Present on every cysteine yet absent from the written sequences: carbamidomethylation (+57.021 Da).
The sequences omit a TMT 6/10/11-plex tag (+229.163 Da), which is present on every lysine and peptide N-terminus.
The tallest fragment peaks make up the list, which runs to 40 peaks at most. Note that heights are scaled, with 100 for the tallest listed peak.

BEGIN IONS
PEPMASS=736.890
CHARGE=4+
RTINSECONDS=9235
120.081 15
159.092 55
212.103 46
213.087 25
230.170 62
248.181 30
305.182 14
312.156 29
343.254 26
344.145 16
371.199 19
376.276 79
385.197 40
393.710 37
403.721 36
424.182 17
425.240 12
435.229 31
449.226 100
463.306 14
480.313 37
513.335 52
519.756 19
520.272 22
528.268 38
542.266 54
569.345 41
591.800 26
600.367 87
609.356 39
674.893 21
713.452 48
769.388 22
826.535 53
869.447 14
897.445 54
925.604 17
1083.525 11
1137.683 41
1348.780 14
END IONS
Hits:
1. IHECQWVVEDAPNPDVLLSHK 99%
Modifications: only the fixed ones
Chemical formula: C126[13C]8H208N32[15N]2O38S
Matched intensity: 83%
Cleavages seen: 15 of 20
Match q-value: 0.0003
Species: Homo sapiens
Precursor neutral mass: 2943.531 Da
Fragment matches: 159.092 immonium W, 212.103 int PN, 213.087 int PD, 230.170 cleaved tag, 305.182 b3++, 312.156 int PDV, 343.254 b1, 344.145 int VED, 376.276 y1, 385.197 b4++, 424.182 int PNPD, 425.240 int PDVL, 449.226 b5++, 463.306 y6++, 480.313 b2, 513.335 y2, 542.266 b6++, 569.345 y8++, 591.800 b7++, 600.367 y3, 609.356 b3, 674.893 y10++, 713.452 y4, 769.388 b4, 826.535 y5, 869.447 a5, 897.445 b5, 925.604 y6, 1083.525 b6, 1137.683 y8, 1348.780 y10

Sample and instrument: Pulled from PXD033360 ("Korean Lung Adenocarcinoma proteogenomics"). This sample is of Homo sapiens origin. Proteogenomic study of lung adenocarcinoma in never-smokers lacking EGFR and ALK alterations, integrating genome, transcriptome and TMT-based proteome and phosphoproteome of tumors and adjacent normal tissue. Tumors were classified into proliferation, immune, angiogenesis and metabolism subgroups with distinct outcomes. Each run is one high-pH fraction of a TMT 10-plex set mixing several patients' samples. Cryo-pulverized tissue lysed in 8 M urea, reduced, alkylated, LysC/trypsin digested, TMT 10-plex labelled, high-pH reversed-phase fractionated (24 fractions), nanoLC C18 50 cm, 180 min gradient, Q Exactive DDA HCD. Digestion enzyme: trypsin. Note that the data were acquired on Q Exactive with HCD fragmentation.